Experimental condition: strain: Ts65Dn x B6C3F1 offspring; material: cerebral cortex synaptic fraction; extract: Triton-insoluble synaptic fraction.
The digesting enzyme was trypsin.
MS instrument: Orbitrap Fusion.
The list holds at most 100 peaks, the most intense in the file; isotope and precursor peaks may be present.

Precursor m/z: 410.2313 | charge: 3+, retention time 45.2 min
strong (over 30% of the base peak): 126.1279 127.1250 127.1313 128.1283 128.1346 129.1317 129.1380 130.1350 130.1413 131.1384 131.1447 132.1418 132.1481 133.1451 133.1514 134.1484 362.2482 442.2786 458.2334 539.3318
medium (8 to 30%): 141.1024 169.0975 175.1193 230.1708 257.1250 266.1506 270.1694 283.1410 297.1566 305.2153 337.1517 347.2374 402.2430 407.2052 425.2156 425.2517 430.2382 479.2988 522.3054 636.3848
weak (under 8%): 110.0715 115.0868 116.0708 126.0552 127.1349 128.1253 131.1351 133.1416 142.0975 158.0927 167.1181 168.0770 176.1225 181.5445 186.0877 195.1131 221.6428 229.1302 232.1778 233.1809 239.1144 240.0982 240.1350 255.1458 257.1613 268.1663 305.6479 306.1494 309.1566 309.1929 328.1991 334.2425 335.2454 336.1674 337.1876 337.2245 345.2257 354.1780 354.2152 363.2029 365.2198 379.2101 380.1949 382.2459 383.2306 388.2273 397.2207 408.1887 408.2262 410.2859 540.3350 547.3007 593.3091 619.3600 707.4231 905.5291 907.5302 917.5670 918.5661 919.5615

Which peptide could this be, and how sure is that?
QGAPAPAPPPAVR
Reliability: 99%
Lower-ranked matches: n/a

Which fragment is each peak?
128.1346 reporter ion, 130.1350 reporter ion, 127.1313 reporter ion, 131.1447 reporter ion, 129.1317 reporter ion, 126.1279 reporter ion, 130.1413 reporter ion, 131.1384 reporter ion, 129.1380 reporter ion, 128.1283 reporter ion, 442.2786 y4+, 127.1250 reporter ion, 539.3318 y5+, 133.1451 reporter ion, 134.1484 reporter ion, 132.1481 reporter ion, 133.1514 reporter ion, 132.1418 reporter ion, 425.2156 b5+, 175.1193 y1+, 636.3848 y6+, 169.0975 int(AP), 270.1694 y5++, 141.1024 int(AP-CO), 257.1250 b3+, 337.1517 b4-NH3+, 407.2052 b5-H2O+, 297.1566 int(GAPA), 522.3054 y11++, 266.1506 int(PAP), 425.2517 y4-NH3+, 408.1887 b5-NH3+, 240.0982 b3-NH3+, 186.0877 b2+, 354.1780 b4+, 195.1131 int(PP), 239.1144 b3-H2O+, 268.1663 int(PAV), 158.0927 a2+, 337.1876 int(APAP), 365.2198 int(PPAV), 167.1181 int(PP-CO), 397.2207 a5+, 221.6428 y4++, 619.3600 y6-NH3+, 257.1613 y2-NH3+, 168.0770 b2-H2O+, 336.1674 b4-H2O+, 345.2257 y3+, 127.1349 reporter ion, 128.1253 reporter ion, 593.3091 b7+, 240.1350 int(APA), 540.3350 y5+ iso1, 707.4231 y7+, 133.1416 reporter ion, 229.1302 a3+, 363.2029 int(PAPP), 131.1351 reporter ion, 328.1991 y3-NH3+, 176.1225 y1+ iso1, 354.2152 y7++

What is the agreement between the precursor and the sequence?
Calc. m/z 410.2314, error -0.3 ppm.

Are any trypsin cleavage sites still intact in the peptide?
None were missed.

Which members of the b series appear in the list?
b2, b3, b4, b5 and b7.

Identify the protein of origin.
G protein-regulated inducer of neurite outgrowth 1 (Gprin1, Q3UNH4), residues 874 to 886.